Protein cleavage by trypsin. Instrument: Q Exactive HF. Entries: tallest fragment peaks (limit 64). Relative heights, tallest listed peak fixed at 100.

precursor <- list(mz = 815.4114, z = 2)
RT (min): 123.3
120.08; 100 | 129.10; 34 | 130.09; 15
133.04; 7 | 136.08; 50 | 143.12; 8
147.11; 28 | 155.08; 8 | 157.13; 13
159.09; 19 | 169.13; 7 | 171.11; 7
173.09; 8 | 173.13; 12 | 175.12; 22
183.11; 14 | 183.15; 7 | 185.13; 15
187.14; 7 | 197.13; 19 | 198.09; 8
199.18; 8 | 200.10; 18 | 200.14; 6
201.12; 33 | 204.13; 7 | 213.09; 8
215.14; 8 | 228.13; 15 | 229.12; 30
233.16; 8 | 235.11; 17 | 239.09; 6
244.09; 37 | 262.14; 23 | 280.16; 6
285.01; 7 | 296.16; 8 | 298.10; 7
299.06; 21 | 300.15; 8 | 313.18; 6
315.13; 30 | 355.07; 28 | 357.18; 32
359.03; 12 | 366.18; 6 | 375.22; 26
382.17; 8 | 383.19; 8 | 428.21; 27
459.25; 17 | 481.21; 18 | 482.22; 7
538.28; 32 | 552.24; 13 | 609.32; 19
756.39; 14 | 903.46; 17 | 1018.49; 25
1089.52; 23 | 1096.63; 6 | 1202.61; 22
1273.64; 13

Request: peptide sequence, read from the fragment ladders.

A precursor at m/z 815.4114 with charge 2+ means a neutral mass of 1628.808 Da.

Stepping through the y ions from the C-terminus, beginning from water plus a proton (19.018):
y1 147.11: +128.09 = K
y2 262.14: +115.03 = D
y3 375.22: +113.08 = L/I
y4 538.28: +163.06 = Y
y5 609.32: +71.04 = A
y6 756.39: +147.07 = F
y7 903.46: +147.07 = F
y8 1018.49: +115.03 = D
y9 1089.52: +71.03 = A
y10 1202.61: +113.09 = L/I
y11 1273.64: +71.03 = A
Delta mass, final y ion to intact peptide (MH+): 356.18 = a gap, not read here

b ions, from the N-terminus, starting at a proton (1.007):
b2 229.12: +228.11 = a gap that could be D + L/I, or E + V, or M + P
b3 357.18: +128.06 = Q
b4 428.21: +71.03 = A

The steps fix (228.11 Da)QALADFFAYLDK, where a mass stands for residues that they leave open. Each L may be isoleucine.

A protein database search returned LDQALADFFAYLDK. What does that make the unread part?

Gap 228.11 -> LD (228.111)
Calculated mass 1628.809 Da; observed 1628.808 Da.

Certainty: near certain
Fragment matches: imm. F (120.08) | imm. Y (136.08) | internal-DQ (244.09) | y1-18 (129.10) | a2 (201.12) | y4 (538.28) | b3 (357.18) | b2 (229.12) | internal-DQA (315.13) | y1 (147.11) | b4 (428.21) | y3 (375.22) | y8 (1018.49) | y2 (262.14) | y9 (1089.52) | y10 (1202.61) | y5 (609.32) | internal-ADFF (481.21) | internal-QA (200.10) | internal-AY (235.11) | y7 (903.46) | internal-AL (185.13) | y1-17 (130.09) | y6 (756.39) | y11 (1273.64) | internal-AL-28 (157.13) | internal-LAD (300.15) | internal-FAY (382.17) | internal-QAL (313.18) | internal-FFA (366.18)